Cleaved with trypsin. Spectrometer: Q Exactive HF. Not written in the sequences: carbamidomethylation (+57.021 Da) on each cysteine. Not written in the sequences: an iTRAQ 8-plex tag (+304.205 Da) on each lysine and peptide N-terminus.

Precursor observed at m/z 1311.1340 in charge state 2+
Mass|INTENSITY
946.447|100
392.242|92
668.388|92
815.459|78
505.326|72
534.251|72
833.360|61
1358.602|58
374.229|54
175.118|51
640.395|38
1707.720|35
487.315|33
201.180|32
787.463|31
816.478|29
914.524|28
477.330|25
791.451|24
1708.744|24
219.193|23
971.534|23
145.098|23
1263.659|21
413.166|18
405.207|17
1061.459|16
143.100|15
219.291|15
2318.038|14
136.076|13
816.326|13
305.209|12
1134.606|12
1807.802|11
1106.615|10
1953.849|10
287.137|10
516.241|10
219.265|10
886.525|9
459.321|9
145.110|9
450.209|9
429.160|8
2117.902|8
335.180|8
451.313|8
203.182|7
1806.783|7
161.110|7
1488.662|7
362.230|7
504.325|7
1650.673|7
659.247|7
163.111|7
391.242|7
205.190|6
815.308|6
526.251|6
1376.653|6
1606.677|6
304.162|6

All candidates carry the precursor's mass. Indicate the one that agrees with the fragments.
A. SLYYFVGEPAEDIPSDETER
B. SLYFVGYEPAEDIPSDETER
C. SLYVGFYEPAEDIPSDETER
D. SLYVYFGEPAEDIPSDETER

B, i.e. SLYFVGYEPAEDIPSDETER.

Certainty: near certain
Peak assignments: Y immonium 136.08 | y_1 175.12 | y_2-NH3 287.14 | y_2 304.16 | cleaved tag 305.21 | b_1 392.24 | y_3 405.21 | internal PAED 413.17 | internal PSDE 429.16 | a_2 477.33 | b_2-H2O 487.32 | b_2 505.33 | y_4-H2O 516.24 | internal PAEDI 526.25 | y_4 534.25 | a_3 640.40 | internal PSDETE 659.25 | b_3 668.39 | a_4 787.46 | b_4 815.46 | y_7-NH3 816.33 | y_7 833.36 | a_5 886.53 | b_5 914.52 | y_8 946.45 | b_6 971.53 | y_9 1061.46 | a_7 1106.62 | b_7 1134.61 | b_8 1263.66 | y_12 1358.60 | y_15 1707.72 | y_16 1806.78 | y_16 13C 1807.80 | y_17 1953.85